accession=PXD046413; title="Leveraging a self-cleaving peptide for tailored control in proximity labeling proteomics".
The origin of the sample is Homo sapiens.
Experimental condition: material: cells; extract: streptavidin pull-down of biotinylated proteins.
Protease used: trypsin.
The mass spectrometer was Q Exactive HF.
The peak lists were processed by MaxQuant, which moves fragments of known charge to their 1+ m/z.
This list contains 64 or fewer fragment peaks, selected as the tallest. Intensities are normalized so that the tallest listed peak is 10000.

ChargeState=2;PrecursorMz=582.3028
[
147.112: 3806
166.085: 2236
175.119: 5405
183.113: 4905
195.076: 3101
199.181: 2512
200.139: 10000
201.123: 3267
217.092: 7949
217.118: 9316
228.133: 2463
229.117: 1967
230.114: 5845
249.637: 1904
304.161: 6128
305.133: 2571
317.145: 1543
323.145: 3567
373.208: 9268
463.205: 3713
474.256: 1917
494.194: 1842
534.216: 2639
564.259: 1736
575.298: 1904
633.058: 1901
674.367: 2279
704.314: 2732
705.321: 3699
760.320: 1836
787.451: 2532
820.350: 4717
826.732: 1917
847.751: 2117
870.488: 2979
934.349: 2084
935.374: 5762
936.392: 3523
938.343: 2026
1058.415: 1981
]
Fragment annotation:
y1 +K 147.112
y3 +PE 373.208
y4 +T 474.256
y5 +T 575.298
y6 +V 674.367
y7 +L 787.451
b2 +TQ 230.114
y8-CH4SO 870.488
Suggested sequence: TQM(ox)LVTTPEK
Confidence: very strong, 99%
Other candidates: none
Chemical formula: C49H86N12O18S
Calculated monoisotopic mass: 1162.5904 Da
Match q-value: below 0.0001
Taxon: Homo sapiens
Residues the ladder does not order: T1-Q2, P8-E9